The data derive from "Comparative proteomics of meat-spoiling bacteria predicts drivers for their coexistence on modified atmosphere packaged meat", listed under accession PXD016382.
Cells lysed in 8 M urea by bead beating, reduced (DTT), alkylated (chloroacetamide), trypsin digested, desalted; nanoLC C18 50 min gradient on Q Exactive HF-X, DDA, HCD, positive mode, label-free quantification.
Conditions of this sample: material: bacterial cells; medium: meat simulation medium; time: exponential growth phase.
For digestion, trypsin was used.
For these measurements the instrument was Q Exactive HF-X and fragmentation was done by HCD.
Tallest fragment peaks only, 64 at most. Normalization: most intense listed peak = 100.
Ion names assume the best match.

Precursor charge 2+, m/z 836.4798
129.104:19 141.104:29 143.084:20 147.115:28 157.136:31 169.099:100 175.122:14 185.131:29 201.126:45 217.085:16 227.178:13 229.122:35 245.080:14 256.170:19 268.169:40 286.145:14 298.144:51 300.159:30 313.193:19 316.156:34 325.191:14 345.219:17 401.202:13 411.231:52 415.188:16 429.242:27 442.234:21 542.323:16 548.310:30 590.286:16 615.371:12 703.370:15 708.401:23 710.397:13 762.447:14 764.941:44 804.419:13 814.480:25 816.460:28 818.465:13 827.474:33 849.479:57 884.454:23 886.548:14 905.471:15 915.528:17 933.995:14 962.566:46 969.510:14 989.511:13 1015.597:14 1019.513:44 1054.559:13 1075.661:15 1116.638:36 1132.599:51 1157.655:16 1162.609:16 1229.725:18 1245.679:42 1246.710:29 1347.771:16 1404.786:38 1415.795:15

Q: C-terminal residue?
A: K, lysine.

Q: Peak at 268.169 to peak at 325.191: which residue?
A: With a residue mass of 57.021, glycine (G) matches the gap of 57.022.

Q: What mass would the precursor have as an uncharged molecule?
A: The m/z less the proton mass (1.00728), all multiplied by 2, is 1670.945 Da.

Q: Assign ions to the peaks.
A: y1 +K at 147.115; y5 at 548.310; y7 +TI at 762.447; y8 +S at 849.479; y9 +L at 962.566; y10 +L at 1075.661; y12 +GN at 1246.710; y13 +T at 1347.771; y14 +G at 1404.786; b2 +PA at 169.099; b3 +V at 268.169; b4 +G at 325.191; b8 at 710.397; y1-18 at 129.104; a2 at 141.104; prec-18(2+) at 827.474

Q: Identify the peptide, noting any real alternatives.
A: PAVGTGNLLSTISNSLK (0.99)

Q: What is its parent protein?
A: Class I SAM-dependent methyltransferase (MX635_05005, A0AAW8RC00, Carnobacterium divergens), residues 129 to 145; number of other genes with the same peptide: 1.